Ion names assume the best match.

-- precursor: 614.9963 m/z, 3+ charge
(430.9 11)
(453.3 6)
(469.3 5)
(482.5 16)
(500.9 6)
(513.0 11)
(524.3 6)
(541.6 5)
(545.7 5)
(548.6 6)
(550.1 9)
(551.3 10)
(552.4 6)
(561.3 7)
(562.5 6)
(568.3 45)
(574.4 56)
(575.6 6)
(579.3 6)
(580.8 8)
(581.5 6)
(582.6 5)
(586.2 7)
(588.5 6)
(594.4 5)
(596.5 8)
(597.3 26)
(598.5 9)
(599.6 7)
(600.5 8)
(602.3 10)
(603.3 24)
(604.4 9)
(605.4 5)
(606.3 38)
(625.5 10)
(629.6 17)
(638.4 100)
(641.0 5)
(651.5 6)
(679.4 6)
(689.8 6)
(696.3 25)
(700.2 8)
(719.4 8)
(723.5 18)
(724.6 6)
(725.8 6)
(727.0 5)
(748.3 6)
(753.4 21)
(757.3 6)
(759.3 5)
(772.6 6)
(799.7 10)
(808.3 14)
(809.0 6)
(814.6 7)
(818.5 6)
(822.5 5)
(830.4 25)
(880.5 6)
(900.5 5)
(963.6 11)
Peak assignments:
  625.5 y(5)
  753.4 y(6)
  963.6 y(8)
  482.5 y(8) 2+
  574.4 y(10) 2+
  638.4 y(11) 2+
  723.5 y(13) 2+
  808.3 y(15) 2+
  568.3 b(6)
  696.3 b(7)
  880.5 b(9)
  799.7 y(15)-H2O 2+
  551.3 b(6)-NH3
Match: NLGLGIQPSPIQYDATR, 90%
PTMs: none
Chemical formula: C81H131N23O26
Calculated monoisotopic mass: 1841.9636 Da
Cleavages seen: 7 of 16
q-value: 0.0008
Observed mass: 1841.967 Da
Order taken from the database: N1-L2, G3-L4, G5-I6, P8-S9, P10-I11, Y13-R17

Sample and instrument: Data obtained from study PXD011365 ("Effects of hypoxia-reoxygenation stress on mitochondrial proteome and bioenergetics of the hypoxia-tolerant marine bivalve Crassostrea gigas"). Material from Magallana gigas was analysed. Experimental condition: material: gill mitochondria. The enzyme used for digestion was trypsin. Peptide fragmentation: CID. Expect fragment mass errors of up to 0.5 m/z.